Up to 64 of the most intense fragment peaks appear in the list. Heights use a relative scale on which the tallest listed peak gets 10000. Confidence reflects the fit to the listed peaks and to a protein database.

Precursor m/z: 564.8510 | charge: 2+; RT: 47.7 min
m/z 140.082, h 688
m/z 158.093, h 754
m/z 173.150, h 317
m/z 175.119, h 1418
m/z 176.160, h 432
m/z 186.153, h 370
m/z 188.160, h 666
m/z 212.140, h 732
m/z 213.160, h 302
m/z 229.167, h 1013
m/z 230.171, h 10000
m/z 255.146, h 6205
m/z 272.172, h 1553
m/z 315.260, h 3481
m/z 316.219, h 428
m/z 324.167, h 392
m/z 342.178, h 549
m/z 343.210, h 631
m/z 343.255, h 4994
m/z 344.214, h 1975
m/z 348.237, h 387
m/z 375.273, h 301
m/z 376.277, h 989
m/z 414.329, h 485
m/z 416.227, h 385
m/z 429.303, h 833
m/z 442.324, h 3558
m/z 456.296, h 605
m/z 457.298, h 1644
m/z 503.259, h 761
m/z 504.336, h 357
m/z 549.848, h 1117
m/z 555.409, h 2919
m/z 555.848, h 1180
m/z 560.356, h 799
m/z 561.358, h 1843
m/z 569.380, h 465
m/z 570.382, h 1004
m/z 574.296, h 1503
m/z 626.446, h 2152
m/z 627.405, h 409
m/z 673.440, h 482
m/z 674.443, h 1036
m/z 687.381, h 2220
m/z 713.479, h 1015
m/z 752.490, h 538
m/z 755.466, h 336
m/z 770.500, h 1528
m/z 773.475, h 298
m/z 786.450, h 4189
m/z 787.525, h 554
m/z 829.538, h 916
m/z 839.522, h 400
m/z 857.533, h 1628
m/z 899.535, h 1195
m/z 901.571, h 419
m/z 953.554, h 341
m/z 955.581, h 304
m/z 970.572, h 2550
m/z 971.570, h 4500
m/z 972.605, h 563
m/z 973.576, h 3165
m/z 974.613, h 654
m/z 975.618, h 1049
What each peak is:
ion	m/z
y1-NH3	158.09
y1	175.12
int. VL	213.16
whole tag	230.17
y2-NH3	255.15
y2	272.17
a1	315.26
y3-NH3	342.18
b1	343.26
a2	414.33
y4	416.23
b2	442.32
y5	503.26
b3	555.41
p-H2O++	555.85
y6	574.30
b4	626.45
y7	687.38
b5	713.48
b6-H2O	752.49
b6	770.50
y8	786.45
a7	829.54
b7-H2O	839.52
b7	857.53
Ranking:
* [+229.1629]-IVLASGSPR 99%
Calculated mass: 1127.6865 Da
Error: +0.8 ppm
Bond coverage: 8 of 8
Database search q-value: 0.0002
Protein match: Uncharacterized protein, isoform A (gh06087, Q86BM0)
Organism: Drosophila melanogaster

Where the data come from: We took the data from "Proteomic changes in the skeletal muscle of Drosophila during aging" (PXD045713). The sample was taken from Drosophila melanogaster. The sample: run type: fraction series; strain: w1118; material: thorax (skeletal muscle), male; mixed conditions: age 1 week and 8 weeks; fraction: 9. Protein digestion was performed with trypsin. MS/MS on Orbitrap Fusion, fragmentation by HCD.